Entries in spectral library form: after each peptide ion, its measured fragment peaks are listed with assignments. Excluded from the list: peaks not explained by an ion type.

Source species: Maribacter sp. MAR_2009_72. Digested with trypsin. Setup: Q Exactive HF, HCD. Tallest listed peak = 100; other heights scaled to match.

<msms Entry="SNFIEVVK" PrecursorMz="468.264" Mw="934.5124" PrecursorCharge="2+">
<moz>202.082 86.097 474.292 147.113 246.182 587.376 120.080 129.102 185.056 734.443 72.081 130.086 390.201 345.250 84.081 456.280 233.164 261.160 174.087 243.133 489.269 229.119 349.150 342.202</moz>
<y>100 70 70 51 42 37 37 34 30 27 26 26 23 22 21 19 17 17 17 16 14 13 12 12</y>
<label>"b2" "Imm-L/I" "y4" "y1" "y2" "y5" "Imm-F" "y1-H2O" "b2-NH3" "y6" "Imm-V" "y1-NH3" "FIE internal" "y3" "Imm-K-NH3" "y4-H2O" "FI-CO internal" "FI internal" "a2" "IE internal" "FIEV internal" "EV internal" "b3" "IEV internal"</label>
</msms>
Certainty: secure